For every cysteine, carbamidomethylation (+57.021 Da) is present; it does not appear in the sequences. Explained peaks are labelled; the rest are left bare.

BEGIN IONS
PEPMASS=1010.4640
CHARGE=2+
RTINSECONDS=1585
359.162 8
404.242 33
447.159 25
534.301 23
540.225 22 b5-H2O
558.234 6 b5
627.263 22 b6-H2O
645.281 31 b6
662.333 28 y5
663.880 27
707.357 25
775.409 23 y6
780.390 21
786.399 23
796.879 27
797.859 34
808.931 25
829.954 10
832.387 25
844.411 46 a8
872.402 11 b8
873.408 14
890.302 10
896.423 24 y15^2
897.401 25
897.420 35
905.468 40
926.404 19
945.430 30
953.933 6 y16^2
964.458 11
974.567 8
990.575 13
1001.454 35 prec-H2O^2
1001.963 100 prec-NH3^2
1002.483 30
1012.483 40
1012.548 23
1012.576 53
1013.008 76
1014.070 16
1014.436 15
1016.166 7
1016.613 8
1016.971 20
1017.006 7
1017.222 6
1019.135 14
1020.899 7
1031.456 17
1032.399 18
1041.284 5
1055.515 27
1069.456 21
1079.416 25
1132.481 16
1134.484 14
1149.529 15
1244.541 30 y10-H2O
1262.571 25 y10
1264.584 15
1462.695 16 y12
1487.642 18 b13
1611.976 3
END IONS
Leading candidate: IDEAESLNDEELEEKEK
Reliability: almost certain
Mods: none
Matched intensity: 31%
Bond coverage: 9 of 16
From protein: SWI/SNF-related matrix-associated actin-dependent regulator of chromatin subfamily A member 5 (SMARCA5, O60264)
Precursor neutral mass: 2018.913 Da
Order not fixed by the main ion series: E3-E5, D9-E11, E14-K17

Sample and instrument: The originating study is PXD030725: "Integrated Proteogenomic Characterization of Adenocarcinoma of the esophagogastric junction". Source organism: Homo sapiens. Sample details: material: esophagogastric junction tissue. Digestion protease: trypsin. Measurements were performed with autoflex as the instrument.